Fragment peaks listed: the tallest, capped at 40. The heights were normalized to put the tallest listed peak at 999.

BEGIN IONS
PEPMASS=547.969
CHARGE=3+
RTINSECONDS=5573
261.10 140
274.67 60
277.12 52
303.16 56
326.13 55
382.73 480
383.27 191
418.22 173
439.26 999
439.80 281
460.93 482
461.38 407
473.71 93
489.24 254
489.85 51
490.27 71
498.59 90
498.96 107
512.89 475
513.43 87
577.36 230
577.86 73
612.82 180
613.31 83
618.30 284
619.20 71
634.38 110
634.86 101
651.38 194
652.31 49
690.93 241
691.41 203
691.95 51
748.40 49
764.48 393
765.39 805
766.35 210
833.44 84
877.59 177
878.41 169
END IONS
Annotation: 303.16: y2 | 383.27: y6++ | 418.22: y3 | 439.26: b5++ | 489.24: y4 | 512.89: b6++ | 577.36: b7++ | 612.82: b8++ | 618.30: y5 | 619.20: y5 iso1 | 651.38: b3 | 652.31: b3 iso1 | 748.40: y6-NH3 | 764.48: b4 | 765.39: y6 | 766.35: y6 iso1 | 877.59: b5
Proposed peptides:
1. (+304.21)-AFQILFEADQR, very high
Modifications: a TMTpro tag on the N-terminus
Theoretical neutral mass: 1640.8847 Da
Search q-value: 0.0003
Protein match: Transcription antitermination protein NusB (nusB, A0A291Q3I6)
Location: 11-21
Measured neutral mass: 1640.885 Da
Stretches of unproven order: A1-Q3, Q10-R11

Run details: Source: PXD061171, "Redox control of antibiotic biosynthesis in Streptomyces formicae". Source organism: Streptomyces formicae. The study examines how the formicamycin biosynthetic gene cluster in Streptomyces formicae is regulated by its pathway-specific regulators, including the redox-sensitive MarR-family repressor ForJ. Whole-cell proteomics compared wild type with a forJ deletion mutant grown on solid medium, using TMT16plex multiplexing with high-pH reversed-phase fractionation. Experimental condition: material: whole-cell biomass; medium: SFM agar; time: 5 days growth. Proteins were cut into peptides with trypsin. Spectra from Orbitrap Eclipse, fragmentation method CID. Expect fragment mass errors of up to 0.5 m/z.